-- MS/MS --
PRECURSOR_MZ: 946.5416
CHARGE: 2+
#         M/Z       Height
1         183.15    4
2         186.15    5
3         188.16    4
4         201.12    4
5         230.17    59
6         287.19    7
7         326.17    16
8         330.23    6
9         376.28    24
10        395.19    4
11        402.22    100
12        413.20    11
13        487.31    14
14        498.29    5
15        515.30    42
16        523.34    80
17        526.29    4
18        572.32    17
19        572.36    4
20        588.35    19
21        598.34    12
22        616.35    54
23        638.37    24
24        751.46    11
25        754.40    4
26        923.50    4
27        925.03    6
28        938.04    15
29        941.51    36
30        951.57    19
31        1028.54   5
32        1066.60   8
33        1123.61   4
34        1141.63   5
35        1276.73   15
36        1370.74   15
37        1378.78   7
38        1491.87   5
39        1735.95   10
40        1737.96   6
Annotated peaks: 201.12 = internal SL; 230.17 = cleaved tag; 287.19 = b1; 326.17 = internal PLD; 376.28 = y1; 402.22 = b2; 413.20 = internal PLDS; 487.31 = a3; 515.30 = b3; 523.34 = y2; 526.29 = internal PLDSL; 588.35 = a4; 598.34 = b4-H2O; 616.35 = b4; 638.37 = y3; 751.46 = y4; 923.50 = b7-H2O; 941.51 = b7; 951.57 = y6; 1028.54 = b8; 1066.60 = y7; 1123.61 = b9-H2O; 1141.63 = b9; 1276.73 = y9
Candidate: [TMT6plex]-GDLTPLDSLIDFK[TMT6plex] (99%)
Mods: a TMT 6/10/11-plex tag on the N-terminus and a TMT 6/10/11-plex tag on K13 | Elemental formula: C81[13C]8H144N16[15N]2O26 | Precursor error: -1.2 ppm | Explained intensity: 83% | Bonds covered: 11 of 12

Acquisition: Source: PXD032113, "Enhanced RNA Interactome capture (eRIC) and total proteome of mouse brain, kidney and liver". The sample originates from Mus musculus. Recorded for this sample: strain: C57BL/6J; genotype: wild type. Digestion: trypsin. Instrument of acquisition: Orbitrap Fusion Lumos.